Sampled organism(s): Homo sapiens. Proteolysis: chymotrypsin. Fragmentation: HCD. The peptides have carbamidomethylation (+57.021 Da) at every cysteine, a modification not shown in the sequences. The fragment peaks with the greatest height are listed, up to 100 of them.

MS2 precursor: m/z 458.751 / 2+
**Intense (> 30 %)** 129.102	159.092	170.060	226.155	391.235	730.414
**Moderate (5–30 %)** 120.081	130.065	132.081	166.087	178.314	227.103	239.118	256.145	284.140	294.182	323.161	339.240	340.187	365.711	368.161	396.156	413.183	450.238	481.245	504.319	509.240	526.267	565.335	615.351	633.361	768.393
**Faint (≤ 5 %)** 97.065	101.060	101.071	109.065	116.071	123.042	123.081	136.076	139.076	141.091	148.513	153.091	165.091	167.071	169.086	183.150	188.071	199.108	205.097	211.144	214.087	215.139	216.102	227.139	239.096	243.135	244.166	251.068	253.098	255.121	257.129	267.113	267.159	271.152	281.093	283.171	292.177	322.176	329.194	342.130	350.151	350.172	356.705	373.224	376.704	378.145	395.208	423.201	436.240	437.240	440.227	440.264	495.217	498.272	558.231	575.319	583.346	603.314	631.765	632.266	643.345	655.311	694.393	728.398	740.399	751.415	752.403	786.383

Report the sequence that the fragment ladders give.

With a charge of 2+, the precursor at m/z 458.751 amounts to 915.487 Da as a neutral molecule.

For the y series, read from the C-terminus and start from water plus a proton (19.018):
y1 166.087: +147.069 = F
y2 294.182: +128.095 = K
y3 391.235: +97.053 = P
y4 504.319: +113.084 = L/I
y5 633.361: +129.042 = E
y6 730.414: +97.053 = P
Subtract the last y ion from the whole peptide (MH+): 186.08 = W

b ions, from the N-terminus, starting at a proton (1.007):
b2 284.140: +283.133 = possibly P + W (order not shown)
b3 413.183: +129.043 = E
b4 526.267: +113.084 = L/I
b6 751.415: +225.148 = possibly K + P (order not shown)
MH+ - H2O - last b ion: 147.07 = F

The assignment is WPELPKF, and calculation gives its mass as 915.485 Da. The ladders do not distinguish L from I.

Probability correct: 0.99
Annotated peaks:
m/z 120.08: F immonium
m/z 159.09: W immonium
m/z 166.09: y1
m/z 183.15: int LP-CO
m/z 199.11: int PE-CO
m/z 211.14: int LP
m/z 215.14: int EL-CO
m/z 226.16: int PK
m/z 227.10: int PE
m/z 243.14: int EL
m/z 256.15: a2
m/z 284.14: b2
m/z 294.18: y2
m/z 322.18: int PEL-H2O
m/z 339.24: int LPK
m/z 340.19: int PEL
m/z 356.71: y6-H2O++
m/z 365.71: y6++
m/z 373.22: y3-H2O
m/z 391.24: y3
m/z 413.18: b3
m/z 437.24: int PELP
m/z 450.24: parent-NH3++
m/z 498.27: a4
m/z 504.32: y4
m/z 526.27: b4
m/z 565.34: int PELPK
m/z 615.35: y5-H2O
m/z 633.36: y5
m/z 730.41: y6
m/z 751.42: b6